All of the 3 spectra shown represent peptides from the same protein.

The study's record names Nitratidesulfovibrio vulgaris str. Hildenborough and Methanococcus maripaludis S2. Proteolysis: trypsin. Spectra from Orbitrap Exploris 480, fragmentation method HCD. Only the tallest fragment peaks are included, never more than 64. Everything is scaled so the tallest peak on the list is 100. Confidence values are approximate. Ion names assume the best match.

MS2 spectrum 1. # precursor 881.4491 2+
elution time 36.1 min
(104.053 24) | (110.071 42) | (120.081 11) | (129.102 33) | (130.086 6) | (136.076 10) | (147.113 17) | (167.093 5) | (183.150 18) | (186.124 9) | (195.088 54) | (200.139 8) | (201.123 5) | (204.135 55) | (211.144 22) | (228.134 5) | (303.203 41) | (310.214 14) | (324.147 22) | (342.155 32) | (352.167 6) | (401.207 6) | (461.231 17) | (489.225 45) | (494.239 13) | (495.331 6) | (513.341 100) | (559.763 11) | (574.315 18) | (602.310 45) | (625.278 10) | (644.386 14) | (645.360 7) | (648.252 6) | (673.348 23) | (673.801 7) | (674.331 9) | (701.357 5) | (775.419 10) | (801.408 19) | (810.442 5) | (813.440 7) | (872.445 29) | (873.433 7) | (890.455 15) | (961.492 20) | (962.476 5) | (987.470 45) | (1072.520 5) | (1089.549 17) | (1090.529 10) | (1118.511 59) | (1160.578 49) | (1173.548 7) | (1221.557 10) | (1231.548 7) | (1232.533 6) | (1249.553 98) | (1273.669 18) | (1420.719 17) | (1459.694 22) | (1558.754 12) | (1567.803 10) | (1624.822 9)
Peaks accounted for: 147.113 -> y(1)+; 204.135 -> y(2)+; 303.203 -> y(3)+; 513.341 -> y(5)+; 644.386 -> y(6)+; 775.419 -> y(7)+; 890.455 -> y(8)+; 961.492 -> y(9)+; 1089.549 -> y(10)+; 1160.578 -> y(11)+; 1273.669 -> y(12)+; 1567.803 -> y(14)+; 1624.822 -> y(15)+; 195.088 -> b(2)+; 342.155 -> b(3)+; 489.225 -> b(4)+; 602.310 -> b(5)+; 673.348 -> b(6)+; 801.408 -> b(7)+; 872.445 -> b(8)+; 987.470 -> b(9)+; 494.239 -> b(9)++; 1118.511 -> b(10)+; 559.763 -> b(10)++; 1249.553 -> b(11)+; 625.278 -> b(11)++; 673.801 -> b(12)++; 1459.694 -> b(13)+; 1558.754 -> b(14)+; 129.102 -> y(1)-H2O+; 130.086 -> y(1)-NH3+; 186.124 -> y(2)-H2O+; 873.433 -> y(8)-NH3+; 1072.520 -> y(10)-NH3+; 324.147 -> b(3)-H2O+; 1231.548 -> b(11)-H2O+; 1232.533 -> b(11)-NH3+; 167.093 -> a(2)+; 461.231 -> a(4)+; 574.315 -> a(5)+; 1221.557 -> a(11)+; 183.150 -> internal-PL-CO; 211.144 -> internal-PL; 310.214 -> internal-PLV; 352.167 -> internal-GFF; 104.053 -> immonium M; 110.071 -> immonium H; 120.081 -> immonium F
Peptide call: HGFFIAQADMMPLVGK [very high, 99%]

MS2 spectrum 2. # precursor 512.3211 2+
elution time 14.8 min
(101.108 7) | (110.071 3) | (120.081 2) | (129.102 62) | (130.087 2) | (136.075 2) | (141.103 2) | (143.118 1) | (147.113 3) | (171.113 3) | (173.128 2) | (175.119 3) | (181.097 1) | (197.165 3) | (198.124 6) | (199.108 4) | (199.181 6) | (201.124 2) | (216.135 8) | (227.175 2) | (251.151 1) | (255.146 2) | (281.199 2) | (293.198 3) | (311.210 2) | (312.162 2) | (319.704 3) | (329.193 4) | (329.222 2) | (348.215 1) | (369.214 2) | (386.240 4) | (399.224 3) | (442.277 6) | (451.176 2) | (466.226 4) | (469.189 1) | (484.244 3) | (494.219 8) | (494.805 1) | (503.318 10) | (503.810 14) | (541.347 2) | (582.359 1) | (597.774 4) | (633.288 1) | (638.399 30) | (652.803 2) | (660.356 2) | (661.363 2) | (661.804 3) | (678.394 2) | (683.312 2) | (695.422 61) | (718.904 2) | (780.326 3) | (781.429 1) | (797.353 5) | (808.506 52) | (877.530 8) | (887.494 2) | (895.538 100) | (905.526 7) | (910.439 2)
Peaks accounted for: 175.119 -> y(1)+; 329.193 -> y(3)+; 442.277 -> y(4)+; 541.347 -> y(5)+; 638.399 -> y(6)+; 319.704 -> y(6)++; 695.422 -> y(7)+; 348.215 -> y(7)++; 808.506 -> y(8)+; 895.538 -> y(9)+; 216.135 -> b(2)+; 329.222 -> b(3)+; 386.240 -> b(4)+; 582.359 -> b(6)+; 255.146 -> y(2)-NH3+; 678.394 -> y(7)-NH3+; 877.530 -> y(9)-H2O+; 198.124 -> b(2)-H2O+; 199.108 -> b(2)-NH3+; 311.210 -> b(3)-H2O+; 369.214 -> b(4)-NH3+; 101.108 -> a(1)+; 503.318 -> precursor-H2O++; 503.810 -> precursor-NH3++; 143.118 -> internal-LG-CO; 171.113 -> internal-LG; 173.128 -> internal-SL-CO; 201.124 -> internal-SL
Peptide call: KSLGPVLGPR [very high, 99%]

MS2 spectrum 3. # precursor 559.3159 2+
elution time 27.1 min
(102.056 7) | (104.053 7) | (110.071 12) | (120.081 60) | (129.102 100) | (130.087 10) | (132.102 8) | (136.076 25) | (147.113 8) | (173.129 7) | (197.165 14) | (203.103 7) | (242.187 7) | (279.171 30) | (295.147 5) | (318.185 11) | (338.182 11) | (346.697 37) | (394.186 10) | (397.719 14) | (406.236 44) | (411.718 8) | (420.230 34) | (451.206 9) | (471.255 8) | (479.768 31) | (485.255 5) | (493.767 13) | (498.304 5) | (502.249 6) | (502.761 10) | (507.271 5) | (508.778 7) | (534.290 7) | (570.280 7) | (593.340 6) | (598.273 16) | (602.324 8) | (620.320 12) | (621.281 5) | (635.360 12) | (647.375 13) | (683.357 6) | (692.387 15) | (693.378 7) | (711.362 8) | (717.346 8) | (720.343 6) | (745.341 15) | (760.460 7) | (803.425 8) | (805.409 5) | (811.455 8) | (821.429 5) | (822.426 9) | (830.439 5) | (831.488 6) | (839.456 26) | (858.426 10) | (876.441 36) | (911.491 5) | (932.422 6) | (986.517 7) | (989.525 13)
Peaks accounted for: 132.102 -> y(1)+; 279.171 -> y(2)+; 620.320 -> y(5)+; 805.409 -> y(7)+; 876.441 -> y(8)+; 989.525 -> y(9)+; 242.187 -> b(2)+; 498.304 -> b(5)+; 635.360 -> b(6)+; 318.185 -> b(6)++; 692.387 -> b(7)+; 346.697 -> b(7)++; 839.456 -> b(8)+; 420.230 -> b(8)++; 986.517 -> b(9)+; 493.767 -> b(9)++; 338.182 -> b(7)-NH3++; 822.426 -> b(8)-NH3+; 411.718 -> b(8)-NH3++; 485.255 -> b(9)-NH3++; 811.455 -> a(8)+; 295.147 -> internal-FF; 394.186 -> internal-ANAH; 110.071 -> immonium H; 120.081 -> immonium F
Peptide call: KIANAHGFFI [very high, 99%]

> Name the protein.
Large ribosomal subunit protein uL1 (rpl1, Q6M0L0, Methanococcus maripaludis).

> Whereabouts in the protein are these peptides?
KIANAHGFFI (97-106), HGFFIAQADMMPLVGK (102-117), KSLGPVLGPR (117-126).

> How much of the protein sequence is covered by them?
30 of the 213 residues, or 14%.